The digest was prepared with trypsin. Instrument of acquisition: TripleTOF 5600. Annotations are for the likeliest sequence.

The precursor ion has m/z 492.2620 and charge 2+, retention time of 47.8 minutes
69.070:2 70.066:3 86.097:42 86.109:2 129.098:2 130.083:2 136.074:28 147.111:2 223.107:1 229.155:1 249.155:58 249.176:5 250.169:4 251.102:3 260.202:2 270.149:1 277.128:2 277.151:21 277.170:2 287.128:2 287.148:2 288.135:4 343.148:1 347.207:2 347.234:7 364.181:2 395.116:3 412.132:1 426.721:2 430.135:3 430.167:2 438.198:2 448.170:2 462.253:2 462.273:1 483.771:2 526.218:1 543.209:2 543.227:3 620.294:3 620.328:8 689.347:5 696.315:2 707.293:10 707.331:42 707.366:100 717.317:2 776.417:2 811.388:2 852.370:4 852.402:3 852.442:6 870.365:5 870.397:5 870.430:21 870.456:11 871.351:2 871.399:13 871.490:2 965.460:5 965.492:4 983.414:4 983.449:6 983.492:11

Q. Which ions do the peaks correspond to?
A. 147.11 is y1 +K, 260.20 is y2 +L, 347.23 is y3 +S, 462.25 is y4 +D, 620.33 is y6 +GT, 707.37 is y7 +S, 870.43 is y8 +Y, 277.15 is b2 +IY, 364.18 is b3 +S, 130.08 is y1-NH3, 689.35 is y7-H2O, 852.40 is y8-H2O, 426.72 is y8-H2O^2, 249.16 is a2, 223.11 is internal YS-CO, 251.10 is internal YS, 86.10 is immonium L/I, 136.07 is immonium Y

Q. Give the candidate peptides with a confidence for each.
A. IYSGTDSLK, probability 0.99

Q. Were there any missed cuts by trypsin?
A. No site was missed.

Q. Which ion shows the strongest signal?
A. The ion observed at m/z 707.366 is y7. It represents the last 7 residues (SGTDSLK), charge 1+.